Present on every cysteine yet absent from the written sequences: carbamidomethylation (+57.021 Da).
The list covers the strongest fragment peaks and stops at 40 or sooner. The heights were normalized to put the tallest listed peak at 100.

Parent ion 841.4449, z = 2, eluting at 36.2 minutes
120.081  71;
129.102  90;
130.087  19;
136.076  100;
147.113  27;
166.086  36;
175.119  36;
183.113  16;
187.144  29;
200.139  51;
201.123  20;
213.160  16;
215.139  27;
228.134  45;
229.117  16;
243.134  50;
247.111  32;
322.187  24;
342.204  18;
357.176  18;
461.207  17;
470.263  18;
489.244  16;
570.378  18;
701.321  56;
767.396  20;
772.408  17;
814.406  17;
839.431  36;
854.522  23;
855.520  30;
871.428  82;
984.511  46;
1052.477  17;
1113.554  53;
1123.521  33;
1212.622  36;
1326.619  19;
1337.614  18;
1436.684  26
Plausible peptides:
1. LEVQVEIGLPDEQGR (99%)
PTMs: none; Molecular formula: C72H120N20O26; Monoisotopic mass: 1680.8683 Da; Matched intensity: 35%; Neutral mass: 1680.875 Da; Order taken from the database: L1-E2, P10-D11, E12-G14
Explained peaks: 175.12 y1+, 489.24 y4+, 701.32 y6+, 814.41 y7+, 871.43 y8+, 984.51 y9+, 1113.55 y10+, 1212.62 y11+, 243.13 b2+, 342.20 b3+, 470.26 b4+, 215.14 a2+, 357.18 int(EVQ)

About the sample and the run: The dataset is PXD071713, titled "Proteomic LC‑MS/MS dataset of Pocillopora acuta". The sample was sourced from Pocillopora acuta. The sample: material: whole larvae (pool of 10); time: planula larva. enzyme=trypsin. Precursors were fragmented using HCD; instrument: Q Exactive HF.